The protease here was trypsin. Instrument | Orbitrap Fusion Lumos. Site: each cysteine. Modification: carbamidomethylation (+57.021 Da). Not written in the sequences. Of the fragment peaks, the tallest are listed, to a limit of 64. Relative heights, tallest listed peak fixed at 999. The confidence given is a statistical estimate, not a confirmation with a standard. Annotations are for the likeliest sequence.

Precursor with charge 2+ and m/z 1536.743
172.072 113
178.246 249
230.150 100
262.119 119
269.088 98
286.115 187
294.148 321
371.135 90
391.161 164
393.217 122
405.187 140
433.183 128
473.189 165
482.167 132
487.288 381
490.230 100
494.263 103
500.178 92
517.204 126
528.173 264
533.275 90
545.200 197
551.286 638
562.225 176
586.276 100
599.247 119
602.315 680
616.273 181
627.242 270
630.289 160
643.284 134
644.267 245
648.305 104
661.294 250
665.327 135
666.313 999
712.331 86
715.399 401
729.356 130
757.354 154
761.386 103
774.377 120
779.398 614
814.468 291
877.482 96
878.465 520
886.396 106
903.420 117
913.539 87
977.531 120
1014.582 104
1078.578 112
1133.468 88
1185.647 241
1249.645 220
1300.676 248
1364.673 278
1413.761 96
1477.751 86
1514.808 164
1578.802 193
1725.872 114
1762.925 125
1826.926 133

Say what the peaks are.
294.148 → y2
393.217 → y3
494.263 → y4
551.286 → y5
666.313 → y6
779.398 → y7
878.465 → y8
977.531 → y9
1078.578 → y10
1249.645 → y12
1364.673 → y13
1477.751 → y14
1578.802 → y15
1725.872 → y16
1826.926 → y17
172.072 → b2
286.115 → b3
433.183 → b4
562.225 → b5
661.294 → b6
774.377 → b7
903.420 → b8
1133.468 → b10
230.150 → y2-CH4SO
487.288 → y5-CH4SO
533.275 → y5-H2O
602.315 → y6-CH4SO
648.305 → y6-H2O
715.399 → y7-CH4SO
761.386 → y7-H2O
814.468 → y8-CH4SO
913.539 → y9-CH4SO
1014.582 → y10-CH4SO
1185.647 → y12-CH4SO
1300.676 → y13-CH4SO
1413.761 → y14-CH4SO
1514.808 → y15-CH4SO
1762.925 → y17-CH4SO
269.088 → b3-NH3
545.200 → b5-NH3
643.284 → b6-H2O
644.267 → b6-NH3
757.354 → b7-NH3
886.396 → b8-NH3
405.187 → a4
262.119 → int NF
391.161 → int NFE
473.189 → int LEDD
490.230 → int NFEV

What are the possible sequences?
GNNFEVLEDDITFTIDGNTVVLN[+0.9840]GTVM[+15.9949]K (very high, 99%)